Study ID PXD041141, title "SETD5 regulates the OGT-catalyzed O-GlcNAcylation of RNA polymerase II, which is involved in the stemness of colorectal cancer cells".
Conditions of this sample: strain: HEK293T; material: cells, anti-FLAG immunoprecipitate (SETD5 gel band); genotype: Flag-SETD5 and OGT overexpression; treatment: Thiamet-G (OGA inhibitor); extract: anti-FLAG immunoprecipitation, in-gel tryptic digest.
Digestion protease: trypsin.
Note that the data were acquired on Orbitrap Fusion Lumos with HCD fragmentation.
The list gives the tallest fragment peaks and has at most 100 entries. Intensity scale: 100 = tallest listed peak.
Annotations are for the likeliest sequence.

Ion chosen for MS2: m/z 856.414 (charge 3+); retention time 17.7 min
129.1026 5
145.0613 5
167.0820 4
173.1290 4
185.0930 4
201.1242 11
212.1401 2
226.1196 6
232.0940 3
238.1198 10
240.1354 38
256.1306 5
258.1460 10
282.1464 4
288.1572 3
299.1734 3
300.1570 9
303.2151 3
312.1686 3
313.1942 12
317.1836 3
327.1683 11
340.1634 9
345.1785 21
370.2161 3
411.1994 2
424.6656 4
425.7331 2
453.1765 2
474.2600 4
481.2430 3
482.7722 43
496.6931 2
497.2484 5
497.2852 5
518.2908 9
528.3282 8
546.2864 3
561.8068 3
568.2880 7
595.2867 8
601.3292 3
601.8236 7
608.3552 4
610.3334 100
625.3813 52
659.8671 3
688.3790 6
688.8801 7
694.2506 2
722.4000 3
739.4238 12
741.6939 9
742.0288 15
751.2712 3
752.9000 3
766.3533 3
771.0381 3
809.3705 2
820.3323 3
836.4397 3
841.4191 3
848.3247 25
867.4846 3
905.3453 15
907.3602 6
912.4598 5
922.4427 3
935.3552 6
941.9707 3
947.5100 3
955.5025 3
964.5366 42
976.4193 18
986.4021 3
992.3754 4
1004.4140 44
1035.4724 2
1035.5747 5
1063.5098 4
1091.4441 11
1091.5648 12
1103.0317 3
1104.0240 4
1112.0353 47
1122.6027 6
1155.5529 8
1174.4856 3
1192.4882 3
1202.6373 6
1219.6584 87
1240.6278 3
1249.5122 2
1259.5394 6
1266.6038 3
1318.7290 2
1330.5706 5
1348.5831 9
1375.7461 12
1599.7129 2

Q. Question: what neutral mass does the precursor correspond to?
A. 2566.220 Da, obtained as 3 × (m/z − 1.00728).

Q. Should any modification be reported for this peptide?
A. Yes. Modification entry: trioxidation on C11.

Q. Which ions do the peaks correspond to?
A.
y(2)+	303.2151
y(4)+	528.3282
y(5)+	625.3813
y(5)++	313.1942
y(6)+	739.4238
y(6)++	370.2161
y(7)+	867.4846
y(8)+	964.5366
y(8)++	482.7722
y(9)+	1035.5747
y(9)++	518.2908
y(10)+	1122.6027
y(10)++	561.8068
y(11)+	1219.6584
y(11)++	610.3334
y(12)+	1318.7290
y(12)++	659.8671
y(13)+	1375.7461
y(13)++	688.3790
y(14)++	752.9000
y(17)++	941.9707
y(20)++	1063.5098
y(21)++	1112.0353
y(22)++	1155.5529
b(2)+	145.0613
b(3)+	258.1460
b(4)+	345.1785
b(9)+	841.4191
b(10)+	912.4598
b(12)+	1192.4882
b(13)+	1249.5122
b(14)+	1348.5831
y(1)-H2O+	129.1026
y(5)-NH3+	608.3552
y(6)-NH3+	722.4000
y(7)-NH3++	425.7331
y(8)-NH3+	947.5100
y(8)-NH3++	474.2600
y(11)-NH3+	1202.6373
y(11)-H2O++	601.3292
y(11)-NH3++	601.8236
y(21)-H2O++	1103.0317
b(3)-H2O+	240.1354
b(4)-H2O+	327.1683
b(6)-H2O+	481.2430
b(12)-H2O+	1174.4856
b(14)-H2O+	1330.5706
a(4)+	317.1836
internal SP-H2O	167.0820
internal SL-CO	173.1290
internal SP	185.0930
internal SL	201.1242
internal PQ	226.1196
internal PSA-H2O	238.1198
internal PSA	256.1306
internal SLS	288.1572
internal PQN	340.1634
internal APQN	411.1994
internal PGGER	497.2484
internal PGGERA	568.2880
internal PSAPQN	595.2867
y(13)++ M+1	688.8801

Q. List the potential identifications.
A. GSLSPGGERAC[+47.9847]EGVPSAPQNPPQRK (90%)

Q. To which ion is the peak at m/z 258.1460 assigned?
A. It is b(3)+ at m/z 258.1460: the first 3 residues (GSL), charge 1+.

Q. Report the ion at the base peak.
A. At m/z 610.3334: y(11)++, corresponding to the last 11 residues (PSAPQNPPQRK), charge 2+.

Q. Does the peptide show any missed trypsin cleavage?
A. Total missed: 2 (after R9 and R24).

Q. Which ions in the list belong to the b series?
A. b2, b3, b4, b9, b10, b12, b13 and b14.